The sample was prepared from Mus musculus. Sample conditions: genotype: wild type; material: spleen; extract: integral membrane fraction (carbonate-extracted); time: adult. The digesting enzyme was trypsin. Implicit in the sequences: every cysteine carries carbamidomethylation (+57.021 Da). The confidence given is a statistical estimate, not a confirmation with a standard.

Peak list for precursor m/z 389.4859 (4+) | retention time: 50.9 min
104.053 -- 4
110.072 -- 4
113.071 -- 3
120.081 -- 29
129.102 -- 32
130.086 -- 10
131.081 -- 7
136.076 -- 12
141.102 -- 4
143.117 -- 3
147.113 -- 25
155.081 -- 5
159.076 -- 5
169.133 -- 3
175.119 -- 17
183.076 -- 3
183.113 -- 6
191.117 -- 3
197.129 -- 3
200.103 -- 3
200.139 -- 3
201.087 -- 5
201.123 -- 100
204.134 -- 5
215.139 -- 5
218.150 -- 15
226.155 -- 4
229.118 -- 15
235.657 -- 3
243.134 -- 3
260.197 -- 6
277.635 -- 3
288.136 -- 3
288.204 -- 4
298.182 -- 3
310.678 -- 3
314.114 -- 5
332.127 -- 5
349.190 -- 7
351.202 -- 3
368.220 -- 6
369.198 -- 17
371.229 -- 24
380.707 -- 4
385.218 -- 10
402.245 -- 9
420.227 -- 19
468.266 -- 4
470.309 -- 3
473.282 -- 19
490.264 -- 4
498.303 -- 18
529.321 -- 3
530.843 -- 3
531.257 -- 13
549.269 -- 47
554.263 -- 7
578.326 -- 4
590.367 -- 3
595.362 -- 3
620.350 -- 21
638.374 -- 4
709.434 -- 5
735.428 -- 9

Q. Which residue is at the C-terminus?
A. R (arginine).

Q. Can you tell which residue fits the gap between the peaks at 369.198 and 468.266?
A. Here the gap is 99.068, a match for valine (V) with its residue mass of 99.068.

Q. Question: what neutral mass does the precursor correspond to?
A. First m/z − 1.00728, then × 4: 1553.914 Da.

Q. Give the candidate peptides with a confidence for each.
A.
* LRDLPPKPGLVGHR: firm

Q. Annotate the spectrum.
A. b4 at 498.30; y3 at 369.20; y1 at 175.12; b3 at 385.22; b7-NH3^2 at 402.25; y7 at 735.43; y7^2 at 368.22; imm. H at 110.07; b5-NH3 at 578.33; y6 at 638.37; y4 at 468.27; b5^2 at 298.18; a4 at 470.31; y10^2 at 529.32; b5 at 595.36

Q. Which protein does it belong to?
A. Glycerophosphoinositol inositolphosphodiesterase GDPD2 (Gdpd2, Q9ESM6), residues 218 to 231.

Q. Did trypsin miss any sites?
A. Total missed: 1 (after R2).

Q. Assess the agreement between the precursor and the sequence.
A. Theoretical m/z = 389.4861, thus error = -0.6 ppm.

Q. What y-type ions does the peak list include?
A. y1, y3, y4, y6, y7 and y10.